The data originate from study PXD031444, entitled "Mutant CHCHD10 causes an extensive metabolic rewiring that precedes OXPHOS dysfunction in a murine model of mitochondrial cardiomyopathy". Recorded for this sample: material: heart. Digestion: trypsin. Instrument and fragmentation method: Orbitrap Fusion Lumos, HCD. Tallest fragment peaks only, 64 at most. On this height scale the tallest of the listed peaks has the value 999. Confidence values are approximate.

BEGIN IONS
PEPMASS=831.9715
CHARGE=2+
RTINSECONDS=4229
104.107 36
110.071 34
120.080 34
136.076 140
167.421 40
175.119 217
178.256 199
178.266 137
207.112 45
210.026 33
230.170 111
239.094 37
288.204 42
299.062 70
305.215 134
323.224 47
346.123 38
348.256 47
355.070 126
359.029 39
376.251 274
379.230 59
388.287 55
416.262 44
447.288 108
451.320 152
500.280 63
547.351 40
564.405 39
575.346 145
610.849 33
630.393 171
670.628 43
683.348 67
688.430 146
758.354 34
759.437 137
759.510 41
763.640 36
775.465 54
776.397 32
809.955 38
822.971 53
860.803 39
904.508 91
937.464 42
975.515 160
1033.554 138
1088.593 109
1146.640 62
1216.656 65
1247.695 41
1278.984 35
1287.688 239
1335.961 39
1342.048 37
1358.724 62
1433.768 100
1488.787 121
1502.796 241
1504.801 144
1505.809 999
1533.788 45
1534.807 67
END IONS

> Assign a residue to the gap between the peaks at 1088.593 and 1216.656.
The distance between the peaks is 128.063, which fits the residue mass of glutamine (Q), 128.059.

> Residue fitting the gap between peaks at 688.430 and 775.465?
The difference is 87.035, which corresponds to serine (S), residue mass 87.032.

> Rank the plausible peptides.
[+304.2071]-AAQLSEELTQLR, probability 99%

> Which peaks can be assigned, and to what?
[(175.12, "y_1"), (288.20, "y_2"), (416.26, "y_3"), (630.39, "y_5"), (759.44, "y_6"), (975.52, "y_8"), (1088.59, "y_9"), (1216.66, "y_10"), (1287.69, "y_11"), (376.25, "b_1"), (447.29, "b_2"), (575.35, "b_3"), (688.43, "b_4"), (775.47, "b_5"), (904.51, "b_6"), (1033.55, "b_7"), (1146.64, "b_8"), (1247.70, "b_9"), (500.28, "y_4-17"), (1358.72, "b_10-17"), (348.26, "a_1"), (547.35, "a_3"), (822.97, "prec-18^2"), (346.12, "int(SEE)"), (305.22, "whole tag")]